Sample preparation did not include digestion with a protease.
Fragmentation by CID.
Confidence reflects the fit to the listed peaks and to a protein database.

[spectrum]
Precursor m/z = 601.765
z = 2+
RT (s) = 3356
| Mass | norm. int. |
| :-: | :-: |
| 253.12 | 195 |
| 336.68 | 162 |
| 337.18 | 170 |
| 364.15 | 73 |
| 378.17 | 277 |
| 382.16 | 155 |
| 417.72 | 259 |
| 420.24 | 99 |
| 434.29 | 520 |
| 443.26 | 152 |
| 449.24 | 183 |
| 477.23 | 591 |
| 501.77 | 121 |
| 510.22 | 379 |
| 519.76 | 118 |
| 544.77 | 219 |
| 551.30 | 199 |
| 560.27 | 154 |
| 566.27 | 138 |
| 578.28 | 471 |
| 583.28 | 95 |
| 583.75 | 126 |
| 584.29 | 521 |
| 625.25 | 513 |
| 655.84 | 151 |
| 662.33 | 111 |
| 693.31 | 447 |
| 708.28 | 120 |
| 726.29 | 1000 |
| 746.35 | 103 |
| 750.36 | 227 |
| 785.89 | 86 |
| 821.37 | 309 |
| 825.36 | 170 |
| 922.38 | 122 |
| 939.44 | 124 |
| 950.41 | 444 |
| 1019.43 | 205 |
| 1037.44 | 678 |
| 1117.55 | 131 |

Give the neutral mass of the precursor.
Using (m/z − 1.00728) × 2, the mass is 1201.515 Da.

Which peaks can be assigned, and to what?
253.12,y2+ +SF
382.16,y3+ +E
510.22,y4+ +Q
625.25,y5+ +D
726.29,y6+ +T
825.36,y7+ +V
378.17,b3+ +VYD
477.23,b4+ +V
578.28,b5+ +T
693.31,b6+ +D
821.37,b7+ +Q
950.41,b8+ +E
1037.44,b9+ +S
364.15,y3-H2O+
708.28,y6-H2O+
922.38,y8-H2O+
560.27,b5-H2O+
1019.43,b9-H2O+
449.24,a4+

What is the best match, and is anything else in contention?
VYDVTDQESF
Certainty: fairly confident
Other possibilities: VYDVTNEESF [doubtful]

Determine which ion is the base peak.
The ion y6+ accounts for m/z 726.29: the last 6 residues (TDQESF), charge 1+.